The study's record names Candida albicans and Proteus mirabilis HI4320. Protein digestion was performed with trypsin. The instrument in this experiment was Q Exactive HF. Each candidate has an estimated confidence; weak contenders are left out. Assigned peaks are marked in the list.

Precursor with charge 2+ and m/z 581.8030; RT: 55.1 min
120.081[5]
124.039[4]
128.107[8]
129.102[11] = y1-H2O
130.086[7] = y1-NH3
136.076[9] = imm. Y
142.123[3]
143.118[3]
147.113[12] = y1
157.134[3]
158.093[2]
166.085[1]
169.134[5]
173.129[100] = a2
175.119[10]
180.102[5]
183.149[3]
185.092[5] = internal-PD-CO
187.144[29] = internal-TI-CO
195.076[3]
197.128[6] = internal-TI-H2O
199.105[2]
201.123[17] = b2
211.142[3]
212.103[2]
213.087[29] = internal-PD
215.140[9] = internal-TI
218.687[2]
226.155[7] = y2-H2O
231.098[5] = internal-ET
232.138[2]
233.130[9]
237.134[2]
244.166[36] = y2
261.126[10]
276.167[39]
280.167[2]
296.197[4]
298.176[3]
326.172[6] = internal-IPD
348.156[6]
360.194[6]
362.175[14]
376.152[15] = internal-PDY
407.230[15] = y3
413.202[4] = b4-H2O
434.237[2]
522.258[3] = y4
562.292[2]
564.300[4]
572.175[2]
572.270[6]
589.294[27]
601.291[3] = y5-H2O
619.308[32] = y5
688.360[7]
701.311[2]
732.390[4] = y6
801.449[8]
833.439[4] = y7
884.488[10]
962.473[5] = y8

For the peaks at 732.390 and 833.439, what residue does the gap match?
They sit 101.049 apart, and that matches threonine (T) (residue mass 101.048).

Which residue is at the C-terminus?
K, that is, lysine.

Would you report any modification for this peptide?
No, there is none to report.

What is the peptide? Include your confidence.
SIETIPDYPK, almost certain

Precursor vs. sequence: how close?
The computed m/z is 581.8032; the error is therefore -0.3 ppm.